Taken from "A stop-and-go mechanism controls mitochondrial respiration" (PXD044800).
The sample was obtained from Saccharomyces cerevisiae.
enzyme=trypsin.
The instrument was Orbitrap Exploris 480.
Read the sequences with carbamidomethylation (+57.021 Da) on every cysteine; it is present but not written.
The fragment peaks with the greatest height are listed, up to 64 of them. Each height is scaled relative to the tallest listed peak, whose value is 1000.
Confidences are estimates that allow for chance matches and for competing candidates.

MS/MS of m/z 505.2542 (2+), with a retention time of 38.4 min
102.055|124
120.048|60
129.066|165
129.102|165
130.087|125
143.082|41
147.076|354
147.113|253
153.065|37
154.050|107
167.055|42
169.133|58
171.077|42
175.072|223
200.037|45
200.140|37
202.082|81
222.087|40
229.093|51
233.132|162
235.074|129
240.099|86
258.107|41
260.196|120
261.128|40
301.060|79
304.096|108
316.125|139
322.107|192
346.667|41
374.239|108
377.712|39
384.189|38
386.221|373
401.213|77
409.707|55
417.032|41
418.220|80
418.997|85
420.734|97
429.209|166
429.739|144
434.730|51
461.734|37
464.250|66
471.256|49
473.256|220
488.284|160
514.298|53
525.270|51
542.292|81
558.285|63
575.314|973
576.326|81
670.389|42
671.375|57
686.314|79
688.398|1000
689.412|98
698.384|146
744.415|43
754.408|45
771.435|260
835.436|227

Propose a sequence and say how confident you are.
#1 SSM(+15.99)LSNNIK | 0.99

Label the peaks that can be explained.
y6: 688.398
y5: 575.314
y7-CH4SO++: 386.221
a2: 147.076
y7-CH4SO: 771.435
y1: 147.113
y7: 835.436
b2: 175.072
p-CH4SO++: 473.256
b3: 322.107
LSNN internal: 429.209
y1-H2O: 129.102
M(+15.99)L-CO internal: 233.132
y4: 488.284
y8-CH4SO++: 429.739
SNN internal: 316.125
SM(+15.99) internal: 235.074
y1-NH3: 130.087
y2: 260.196
y3: 374.239
b3-H2O: 304.096
SN internal: 202.082
y7++: 418.220
b7-CH4SO: 686.314
y5-NH3: 558.285
y6-NH3: 671.375
y7-NH3++: 409.707
NN internal: 229.093
y4-NH3: 471.256
y6-H2O: 670.389
b3-CH4SO: 258.107
M(+15.99)L internal: 261.128
y8++: 461.734

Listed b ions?
b2 and b3.

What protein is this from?
Small ribosomal subunit protein uS9m (MRPS9, P38120), residues 136 to 144.